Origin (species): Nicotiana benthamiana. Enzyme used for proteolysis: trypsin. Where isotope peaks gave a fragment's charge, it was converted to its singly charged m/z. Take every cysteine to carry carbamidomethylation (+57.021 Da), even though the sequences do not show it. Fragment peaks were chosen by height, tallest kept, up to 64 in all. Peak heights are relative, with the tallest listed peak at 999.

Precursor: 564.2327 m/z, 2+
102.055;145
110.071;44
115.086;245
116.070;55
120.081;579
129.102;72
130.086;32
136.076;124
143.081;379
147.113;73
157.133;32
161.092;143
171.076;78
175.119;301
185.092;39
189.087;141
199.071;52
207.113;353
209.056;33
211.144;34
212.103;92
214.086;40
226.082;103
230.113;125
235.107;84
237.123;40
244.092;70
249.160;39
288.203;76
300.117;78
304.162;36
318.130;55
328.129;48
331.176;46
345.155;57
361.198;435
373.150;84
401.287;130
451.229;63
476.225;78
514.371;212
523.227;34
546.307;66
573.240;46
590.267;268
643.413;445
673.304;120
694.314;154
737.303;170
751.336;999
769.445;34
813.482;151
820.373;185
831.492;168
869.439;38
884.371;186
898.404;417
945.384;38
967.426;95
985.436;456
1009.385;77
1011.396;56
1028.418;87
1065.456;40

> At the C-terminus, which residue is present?
That is arginine (R).

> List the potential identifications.
#1 ENFM[Oxidation]NDWR (high)

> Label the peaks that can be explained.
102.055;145 a1
110.071;44 none
115.086;245 none
116.070;55 none
120.081;579 immonium F
129.102;72 none
130.086;32 none
136.076;124 none
143.081;379 none
147.113;73 none
157.133;32 none
161.092;143 none
171.076;78 none
175.119;301 y1
185.092;39 none
189.087;141 none
199.071;52 none
207.113;353 none
209.056;33 none
211.144;34 none
212.103;92 none
214.086;40 none
226.082;103 b2-H2O
230.113;125 none
235.107;84 none
237.123;40 none
244.092;70 b2
249.160;39 none
288.203;76 none
300.117;78 none
304.162;36 none
318.130;55 none
328.129;48 none
331.176;46 none
345.155;57 none
361.198;435 y2
373.150;84 b3-H2O
401.287;130 none
451.229;63 none
476.225;78 y3
514.371;212 none
523.227;34 none
546.307;66 none
573.240;46 y4-NH3
590.267;268 y4
643.413;445 none
673.304;120 y5-CH4SO
694.314;154 none
737.303;170 y5
751.336;999 none
769.445;34 none
813.482;151 none
820.373;185 y6-CH4SO
831.492;168 none
869.439;38 none
884.371;186 y6
898.404;417 none
945.384;38 none
967.426;95 none
985.436;456 none
1009.385;77 none
1011.396;56 none
1028.418;87 none
1065.456;40 none

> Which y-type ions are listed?
y1, y2, y3, y4, y5 and y6.